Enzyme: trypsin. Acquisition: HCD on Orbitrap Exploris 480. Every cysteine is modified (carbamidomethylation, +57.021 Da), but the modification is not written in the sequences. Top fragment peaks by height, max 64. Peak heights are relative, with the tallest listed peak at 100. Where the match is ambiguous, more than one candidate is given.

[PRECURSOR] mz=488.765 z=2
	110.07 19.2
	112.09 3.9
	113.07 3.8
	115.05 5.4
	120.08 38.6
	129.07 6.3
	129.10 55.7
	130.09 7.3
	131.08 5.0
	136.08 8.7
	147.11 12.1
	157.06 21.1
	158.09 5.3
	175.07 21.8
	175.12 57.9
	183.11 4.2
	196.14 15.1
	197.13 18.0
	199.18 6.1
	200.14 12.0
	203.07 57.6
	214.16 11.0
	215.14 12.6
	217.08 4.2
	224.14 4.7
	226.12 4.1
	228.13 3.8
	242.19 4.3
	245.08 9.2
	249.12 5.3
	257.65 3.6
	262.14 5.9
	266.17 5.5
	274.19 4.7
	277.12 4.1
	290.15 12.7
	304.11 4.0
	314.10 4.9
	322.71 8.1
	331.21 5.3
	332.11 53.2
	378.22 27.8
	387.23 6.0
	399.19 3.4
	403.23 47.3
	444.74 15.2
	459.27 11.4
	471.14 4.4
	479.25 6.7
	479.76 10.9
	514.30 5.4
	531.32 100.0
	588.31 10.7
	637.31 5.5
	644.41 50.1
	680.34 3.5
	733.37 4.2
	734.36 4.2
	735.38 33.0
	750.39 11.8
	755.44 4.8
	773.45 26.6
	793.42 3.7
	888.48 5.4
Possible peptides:
- QIFEQGVR | firm
Modifications: none; Molecular formula: C43H69N13O13; Calculated monoisotopic mass: 975.5138 Da; Intensity explained: 21%; Bond coverage: 6 of 7; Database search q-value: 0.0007; Precursor neutral mass: 975.515 Da
Interpreted peaks:
- 175.12: y1 +R
- 274.19: y2 +V
- 331.21: y3 +G
- 459.27: y4 +Q
- 588.31: y5 +E
- 735.38: y6 +F
- 158.09: y1-NH3
- 224.14: b2-H2O
- 214.16: a2
- 479.76: parent-H2O^2
- 112.09: immonium R-NH3
- 120.08: immonium F